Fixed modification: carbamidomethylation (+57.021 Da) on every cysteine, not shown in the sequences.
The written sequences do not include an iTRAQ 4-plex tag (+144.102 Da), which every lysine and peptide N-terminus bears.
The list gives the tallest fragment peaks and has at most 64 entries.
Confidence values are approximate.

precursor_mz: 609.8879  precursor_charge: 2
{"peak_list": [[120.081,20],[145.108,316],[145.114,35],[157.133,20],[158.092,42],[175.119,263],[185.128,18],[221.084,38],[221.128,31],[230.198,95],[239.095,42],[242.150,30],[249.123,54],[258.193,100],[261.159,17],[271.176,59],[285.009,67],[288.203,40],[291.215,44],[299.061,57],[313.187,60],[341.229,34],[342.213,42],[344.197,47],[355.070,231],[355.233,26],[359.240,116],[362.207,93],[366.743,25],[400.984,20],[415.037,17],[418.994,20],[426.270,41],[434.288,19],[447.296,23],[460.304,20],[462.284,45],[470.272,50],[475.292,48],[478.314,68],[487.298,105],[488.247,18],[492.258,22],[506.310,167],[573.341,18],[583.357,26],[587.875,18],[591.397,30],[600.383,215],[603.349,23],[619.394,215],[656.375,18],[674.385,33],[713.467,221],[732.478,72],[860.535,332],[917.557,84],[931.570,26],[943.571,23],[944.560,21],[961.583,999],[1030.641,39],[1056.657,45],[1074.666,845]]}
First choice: ITFLLQAIR (confident)
Calculated monoisotopic mass: 1217.7618 Da
Cleavages seen: 8 of 8
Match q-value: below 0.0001
From protein: Importin-5 (Ipo5, Q8BKC5)
Residues whose order the peaks leave open: none
Identified fragments:
175.119 → y1
288.203 → y2
487.298 → y4
600.383 → y5
713.467 → y6
961.583 → y8
258.193 → b1
359.240 → b2
506.310 → b3
619.394 → b4
732.478 → b5
860.535 → b6
931.570 → b7
158.092 → y1-NH3
271.176 → y2-NH3
342.213 → y3-NH3
470.272 → y4-NH3
583.357 → y5-NH3
943.571 → y8-H2O
944.560 → y8-NH3
341.229 → b2-H2O
230.198 → a1
478.314 → a3
591.397 → a4
157.133 → int(AI-CO)
185.128 → int(AI)
221.128 → int(TF-CO)
242.150 → int(LQ)
249.123 → int(TF)
261.159 → int(FL)
313.187 → int(LQA)
344.197 → int(TFL-H2O)
355.233 → int(LLQ)
362.207 → int(TFL)
426.270 → int(LLQA)
475.292 → int(TFLL)
120.081 → immonium F
145.108 → tag ion

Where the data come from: Material from Mus musculus was analysed. Recorded for this sample: material: sperm; itraq mix: Cmtm4 knockout and wild type. Cleaved with trypsin. Data acquired on Q Exactive.